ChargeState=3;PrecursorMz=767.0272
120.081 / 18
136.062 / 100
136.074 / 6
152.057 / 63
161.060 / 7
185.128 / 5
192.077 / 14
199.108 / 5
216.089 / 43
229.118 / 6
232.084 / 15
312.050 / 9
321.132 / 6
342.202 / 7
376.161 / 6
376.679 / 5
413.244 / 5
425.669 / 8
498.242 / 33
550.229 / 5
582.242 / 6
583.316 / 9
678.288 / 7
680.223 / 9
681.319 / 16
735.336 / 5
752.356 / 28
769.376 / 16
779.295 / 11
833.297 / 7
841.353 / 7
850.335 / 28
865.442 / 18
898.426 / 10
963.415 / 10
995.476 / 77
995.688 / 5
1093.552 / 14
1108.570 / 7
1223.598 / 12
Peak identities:
m/z 583.32: y4
m/z 769.38: y6
m/z 898.43: y7
m/z 995.48: y8
m/z 498.24: y8^2
m/z 1108.57: y9
m/z 1223.60: y10
m/z 680.22: b5
m/z 779.30: b6
m/z 850.34: b7
m/z 425.67: b7^2
m/z 963.42: b8
m/z 321.13: b3-98
m/z 582.24: b5-98
m/z 681.32: b6-98
m/z 752.36: b7-98
m/z 833.30: b7-17
m/z 376.68: b7-98^2
m/z 865.44: b8-98
m/z 1093.55: b10-98
m/z 185.13: internal AI
m/z 229.12: internal LD
m/z 342.20: internal ILD
m/z 376.16: internal NNF
m/z 413.24: internal AILD
m/z 550.23: internal PEGEH
m/z 678.29: internal PEGEHQ
m/z 120.08: imm. F
m/z 136.07: imm. Y
Best hit: S(+79.97)HNNFVAILDLPEGEHQYK(+8.01) (very strong)
Chemical formula: C93[13C]6H148N25[15N]2O34P
Calculated monoisotopic mass: 2298.0562 Da
Precursor mass error: +1.6 ppm
Intensity explained: 59%
Protein's organism: Homo sapiens
Residues the ladder does not order: S1-F5, G14-E15, H16-K19

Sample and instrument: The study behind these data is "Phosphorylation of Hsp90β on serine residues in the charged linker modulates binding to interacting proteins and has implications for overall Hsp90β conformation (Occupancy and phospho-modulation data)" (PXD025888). organism=Homo sapiens. Instrument used: Orbitrap Fusion.